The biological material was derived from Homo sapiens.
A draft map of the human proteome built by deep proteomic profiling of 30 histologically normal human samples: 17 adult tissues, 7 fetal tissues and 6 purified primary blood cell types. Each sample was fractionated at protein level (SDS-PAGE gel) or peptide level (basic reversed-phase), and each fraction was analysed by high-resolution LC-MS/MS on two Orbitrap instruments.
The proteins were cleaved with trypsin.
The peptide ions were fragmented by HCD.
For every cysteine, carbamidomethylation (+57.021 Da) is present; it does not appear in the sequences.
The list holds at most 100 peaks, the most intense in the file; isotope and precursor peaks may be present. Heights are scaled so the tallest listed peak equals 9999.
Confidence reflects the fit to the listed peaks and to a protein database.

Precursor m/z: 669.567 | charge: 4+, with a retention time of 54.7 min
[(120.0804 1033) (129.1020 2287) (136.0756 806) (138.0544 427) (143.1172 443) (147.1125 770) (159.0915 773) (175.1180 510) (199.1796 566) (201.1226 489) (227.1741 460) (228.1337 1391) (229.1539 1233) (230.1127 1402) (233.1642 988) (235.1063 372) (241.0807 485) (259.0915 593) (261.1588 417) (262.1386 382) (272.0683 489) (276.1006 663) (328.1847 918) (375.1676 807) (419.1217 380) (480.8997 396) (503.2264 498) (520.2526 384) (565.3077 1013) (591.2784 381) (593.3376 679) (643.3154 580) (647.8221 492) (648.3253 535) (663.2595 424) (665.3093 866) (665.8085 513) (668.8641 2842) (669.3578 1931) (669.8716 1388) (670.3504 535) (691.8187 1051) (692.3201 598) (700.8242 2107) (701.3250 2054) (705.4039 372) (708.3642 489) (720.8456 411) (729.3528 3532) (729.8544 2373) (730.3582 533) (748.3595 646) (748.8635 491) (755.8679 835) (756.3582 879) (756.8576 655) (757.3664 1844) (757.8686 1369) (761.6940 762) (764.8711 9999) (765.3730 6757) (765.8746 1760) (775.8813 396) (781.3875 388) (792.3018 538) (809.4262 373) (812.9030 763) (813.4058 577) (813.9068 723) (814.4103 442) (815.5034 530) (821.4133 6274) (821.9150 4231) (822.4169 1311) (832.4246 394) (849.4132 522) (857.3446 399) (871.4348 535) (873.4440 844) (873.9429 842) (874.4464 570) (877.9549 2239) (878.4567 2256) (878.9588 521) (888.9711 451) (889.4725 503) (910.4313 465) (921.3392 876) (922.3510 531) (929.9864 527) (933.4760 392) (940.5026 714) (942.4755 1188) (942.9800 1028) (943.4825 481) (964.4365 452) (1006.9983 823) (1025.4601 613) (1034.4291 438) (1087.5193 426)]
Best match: GGLM[Oxidation]QCEELIAYLRDESEFRDK
Match confidence: 99%
Alternative assignments: n/a
Chemical formula: C113H179N31O40S2
Bond coverage: 17 of 21
Order not shown by the fragments: G1-L3, S17-E18, F19-R20
Assigned peaks: 764.8711 y12(2+), 765.3730 y12(2+) isotope, 821.4133 y13(2+), 821.9150 y13(2+) isotope, 729.3528 y11(2+), 729.8544 y11(2+) isotope, 129.1020 y1-H2O, 878.4567 y14(2+) isotope, 877.9549 y14(2+), 765.8746 y12(2+) 2nd isotope, 228.1337 b3, 822.4169 y13(2+) 2nd isotope, 942.4755 y15(2+), 120.0804 imm. F, 942.9800 y15(2+) isotope, 565.3077 y4, 756.3582 y12-NH3(2+), 921.3392 b8, 665.3093 parent-NH3(4+), 755.8679 y12-H2O(2+), 1006.9983 y16(2+), 375.1676 b4, 136.0756 imm. Y, 147.1125 y1, 812.9030 y13-NH3(2+), 813.9068 y13-NH3(2+) 2nd isotope, 276.1006 int M[Oxidation]Q, 756.8576 y12-NH3(2+) isotope, 1025.4601 y8, 259.0915 int EE, 813.4058 y13-NH3(2+) isotope, 199.1796 int LI-CO, 792.3018 b7, 648.3253 y10(2+) isotope, 730.3582 y11(2+) 2nd isotope, 922.3510 b8 isotope, 878.9588 y14(2+) 2nd isotope, 503.2264 b5, 647.8221 y10(2+), 241.0807 int EE-H2O, 943.4825 y15(2+) 2nd isotope, 910.4313 y7, 227.1741 int LI, 814.4103 y13-NH3(2+) 3rd isotope, 1034.4291 b9, 663.2595 b6, 720.8456 y11-NH3(2+), 857.3446 b8-CH4SO, 933.4760 y15-H2O(2+), 781.3875 y6, 520.2526 int SEFR, 262.1386 y2, 591.2784 y9(2+), 419.1217 int CEE, 235.1063 int AY